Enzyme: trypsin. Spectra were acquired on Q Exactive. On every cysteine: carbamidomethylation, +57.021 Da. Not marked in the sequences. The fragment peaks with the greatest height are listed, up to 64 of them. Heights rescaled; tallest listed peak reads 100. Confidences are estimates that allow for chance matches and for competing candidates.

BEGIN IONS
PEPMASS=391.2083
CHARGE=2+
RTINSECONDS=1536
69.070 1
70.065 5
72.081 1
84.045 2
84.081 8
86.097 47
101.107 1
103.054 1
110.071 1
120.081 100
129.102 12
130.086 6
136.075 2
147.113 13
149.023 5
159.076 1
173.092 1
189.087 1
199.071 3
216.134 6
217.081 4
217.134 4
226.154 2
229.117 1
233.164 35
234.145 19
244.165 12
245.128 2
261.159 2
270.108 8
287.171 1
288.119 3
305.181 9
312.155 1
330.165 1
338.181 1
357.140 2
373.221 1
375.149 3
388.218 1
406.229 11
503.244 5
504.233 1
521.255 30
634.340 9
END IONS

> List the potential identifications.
{"FIDTASK": "99%"}

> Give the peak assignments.
147.113 y1+ +K, 234.145 y2+ +S, 305.181 y3+ +A, 406.229 y4+ +T, 521.255 y5+ +D, 634.340 y6+ +I, 261.159 b2+ +FI, 129.102 y1-H2O+, 130.086 y1-NH3+, 216.134 y2-H2O+, 287.171 y3-H2O+, 388.218 y4-H2O+, 503.244 y5-H2O+, 504.233 y5-NH3+, 233.164 a2+, 159.076 int(AS), 173.092 int(TA), 189.087 int(DT-CO), 199.071 int(DT-H2O), 217.081 int(DT), 229.117 int(ID), 270.108 int(DTA-H2O), 288.119 int(DTA), 312.155 int(IDT-H2O), 330.165 int(IDT), 375.149 int(DTAS), 84.081 imm(K-NH3), 86.097 imm(L/I), 101.107 imm(K), 120.081 imm(F)

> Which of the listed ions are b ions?
b2.